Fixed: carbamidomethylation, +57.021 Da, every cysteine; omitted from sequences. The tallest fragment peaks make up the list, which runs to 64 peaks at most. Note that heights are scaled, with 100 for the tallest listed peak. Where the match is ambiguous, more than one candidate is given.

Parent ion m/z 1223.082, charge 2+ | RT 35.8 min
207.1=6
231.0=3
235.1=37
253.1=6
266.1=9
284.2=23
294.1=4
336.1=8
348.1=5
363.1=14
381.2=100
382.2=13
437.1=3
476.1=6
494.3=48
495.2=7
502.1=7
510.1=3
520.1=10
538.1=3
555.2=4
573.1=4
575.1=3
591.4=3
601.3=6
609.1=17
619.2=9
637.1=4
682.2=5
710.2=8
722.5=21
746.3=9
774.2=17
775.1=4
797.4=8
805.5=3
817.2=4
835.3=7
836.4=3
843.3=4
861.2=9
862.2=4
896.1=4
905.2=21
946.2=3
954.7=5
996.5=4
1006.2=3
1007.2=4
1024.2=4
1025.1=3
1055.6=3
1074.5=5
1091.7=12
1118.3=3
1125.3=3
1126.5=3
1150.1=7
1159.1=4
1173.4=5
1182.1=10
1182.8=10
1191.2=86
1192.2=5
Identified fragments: 284.2 [y2 +HK] | 381.2 [y3 +P] | 494.3 [y4 +L] | 722.5 [y6 +LD] | 835.3 [y7 +I] | 1091.7 [y9 +QQ] | 905.2 [y15++] | 1055.6 [y18++ +TTV] | 336.1 [b3 +GMM[Oxidation]] | 437.1 [b4 +T] | 538.1 [b5 +T] | 774.2 [b7 +VH] | 861.2 [b8 +S] | 266.1 [y2-H2O] | 363.1 [y3-H2O] | 591.4 [y5-H2O] | 1074.5 [y9-NH3] | 520.1 [b5-H2O] | 619.2 [b6-H2O] | 843.3 [b8-H2O] | 510.1 [a5] | 746.3 [a7] | 609.1 [y5 or a6] | 382.2 [y3 isotope] | 495.2 [y4 isotope] | 775.1 [b7 isotope] | 862.2 [b8 isotope]
Best candidate: GMM[Oxidation]TTVHSYTNDQQILDLPHK (0.70) / GM[Oxidation]MTTVHSYTNDQQILDLPHK (0.25)
Measured neutral mass: 2444.149 Da

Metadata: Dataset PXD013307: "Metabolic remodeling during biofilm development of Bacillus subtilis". The biological material was derived from Bacillus subtilis subsp. subtilis NCIB 3610 = ATCC 6051 = DSM 10. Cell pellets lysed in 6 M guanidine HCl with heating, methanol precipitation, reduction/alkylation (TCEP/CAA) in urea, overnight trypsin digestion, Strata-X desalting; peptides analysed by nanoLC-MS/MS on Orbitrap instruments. Sample details: strain: NCIB 3610; material: pellicle biofilm cells; time: 28 h. Proteolysis was carried out with trypsin. Fragmentation method: HCD. MS2 resolution: low (0.5 m/z tolerance).